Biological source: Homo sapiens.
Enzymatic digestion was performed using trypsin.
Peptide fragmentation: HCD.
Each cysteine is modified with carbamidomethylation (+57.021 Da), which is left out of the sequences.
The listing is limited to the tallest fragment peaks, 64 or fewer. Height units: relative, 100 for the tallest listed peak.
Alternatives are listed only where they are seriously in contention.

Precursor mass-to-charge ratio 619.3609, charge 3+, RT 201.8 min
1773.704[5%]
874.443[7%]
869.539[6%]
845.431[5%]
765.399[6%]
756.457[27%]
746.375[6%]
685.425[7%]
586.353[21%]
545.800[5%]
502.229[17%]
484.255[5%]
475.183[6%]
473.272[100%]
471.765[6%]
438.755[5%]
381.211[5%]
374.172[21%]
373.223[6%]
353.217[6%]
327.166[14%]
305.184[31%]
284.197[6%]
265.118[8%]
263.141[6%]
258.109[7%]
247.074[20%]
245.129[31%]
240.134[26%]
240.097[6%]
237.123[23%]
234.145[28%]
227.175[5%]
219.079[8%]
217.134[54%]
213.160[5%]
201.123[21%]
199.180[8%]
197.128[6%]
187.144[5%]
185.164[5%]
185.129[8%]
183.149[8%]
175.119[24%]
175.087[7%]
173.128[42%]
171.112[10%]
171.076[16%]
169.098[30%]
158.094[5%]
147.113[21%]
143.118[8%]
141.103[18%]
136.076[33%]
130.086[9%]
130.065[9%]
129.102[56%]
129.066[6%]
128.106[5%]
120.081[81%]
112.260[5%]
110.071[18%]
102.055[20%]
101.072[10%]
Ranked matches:
1) PFKPFEQLLAVLPAASK (confidence 99%)
Mods: none
Chemical formula: C90H142N20O22
Matched intensity: 69%
From protein: 5'-3' exoribonuclease 1 (XRN1, Q8IZH2)
Neutral mass: 1855.061 Da
Residues whose order the peaks leave open: P1-F2, P4-E6, P13-A14
Peak assignments:
1773.704[5%] "n/a"
874.443[7%] "b7"
869.539[6%] "y9"
845.431[5%] "n/a"
765.399[6%] "n/a"
756.457[27%] "y8"
746.375[6%] "b6"
685.425[7%] "y7"
586.353[21%] "y6"
545.800[5%] "n/a"
502.229[17%] "internal PFEQ"
484.255[5%] "n/a"
475.183[6%] "n/a"
473.272[100%] "y5"
471.765[6%] "n/a"
438.755[5%] "n/a"
381.211[5%] "n/a"
374.172[21%] "internal PFE"
373.223[6%] "b3"
353.217[6%] "internal LPAA"
327.166[14%] "internal PAAS"
305.184[31%] "y3"
284.197[6%] "internal LAV"
265.118[8%] "n/a"
263.141[6%] "n/a"
258.109[7%] "internal EQ"
247.074[20%] "n/a"
245.129[31%] "b2"
240.134[26%] "internal PAA"
240.097[6%] "internal EQ-H2O"
237.123[23%] "n/a"
234.145[28%] "y2"
227.175[5%] "internal LL"
219.079[8%] "n/a"
217.134[54%] "a2"
213.160[5%] "internal VL"
201.123[21%] "n/a"
199.180[8%] "internal LL-CO"
197.128[6%] "n/a"
187.144[5%] "n/a"
185.164[5%] "internal VL-CO"
185.129[8%] "internal LA"
183.149[8%] "n/a"
175.119[24%] "n/a"
175.087[7%] "n/a"
173.128[42%] "n/a"
171.112[10%] "internal AV"
171.076[16%] "n/a"
169.098[30%] "internal PA"
158.094[5%] "n/a"
147.113[21%] "y1"
143.118[8%] "internal AV-CO"
141.103[18%] "internal PA-CO"
136.076[33%] "n/a"
130.086[9%] "y1-NH3"
130.065[9%] "n/a"
129.102[56%] "y1-H2O"
129.066[6%] "n/a"
128.106[5%] "n/a"
120.081[81%] "immonium F"
112.260[5%] "n/a"
110.071[18%] "n/a"
102.055[20%] "immonium E"
101.072[10%] "immonium Q"